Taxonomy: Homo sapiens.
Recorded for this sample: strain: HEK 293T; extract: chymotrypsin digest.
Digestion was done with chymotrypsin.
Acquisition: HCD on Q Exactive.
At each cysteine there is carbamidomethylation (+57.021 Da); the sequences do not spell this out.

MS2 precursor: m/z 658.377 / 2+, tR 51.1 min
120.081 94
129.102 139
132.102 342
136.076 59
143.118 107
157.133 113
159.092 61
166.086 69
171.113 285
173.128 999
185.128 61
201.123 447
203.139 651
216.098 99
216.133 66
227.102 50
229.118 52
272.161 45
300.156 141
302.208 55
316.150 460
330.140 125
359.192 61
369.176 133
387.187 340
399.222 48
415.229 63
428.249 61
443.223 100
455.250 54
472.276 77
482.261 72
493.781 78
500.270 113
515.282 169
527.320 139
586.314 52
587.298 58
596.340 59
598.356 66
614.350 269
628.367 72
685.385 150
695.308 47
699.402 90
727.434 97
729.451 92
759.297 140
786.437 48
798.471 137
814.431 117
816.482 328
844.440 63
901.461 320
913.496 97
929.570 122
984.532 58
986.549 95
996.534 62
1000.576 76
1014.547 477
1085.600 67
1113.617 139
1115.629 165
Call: SLDALSKEGIVAL
Confidence: 0.99
Modifications: none
Chemical formula: C58H102N14O20
Calculated mass: 1314.7395 Da
Explained intensity: 70%
Protein match: T-complex protein 1 subunit zeta (CCT6A, P40227)
Measured neutral mass: 1314.739 Da
Fragment ions: 132.102 = y1 | 203.139 = y2 | 302.208 = y3 | 729.451 = y7 | 816.482 = y8 | 929.570 = y9 | 1115.629 = y11 | 201.123 = b2 | 316.150 = b3 | 387.187 = b4 | 500.270 = b5 | 587.298 = b6 | 844.440 = b8 | 901.461 = b9 | 1014.547 = b10 | 1113.617 = b11 | 185.128 = y2-H2O | 798.471 = y8-H2O | 369.176 = b4-H2O | 482.261 = b5-H2O | 996.534 = b10-H2O | 173.128 = a2 | 359.192 = a4 | 472.276 = a5 | 986.549 = a10 | 143.118 = int(GI-CO) | 171.113 = int(GI) | 216.133 = int(SK) | 229.118 = int(LD) | 272.161 = int(ALS) | 300.156 = int(LDA) | 399.222 = int(EGIV) | 428.249 = int(KEGI)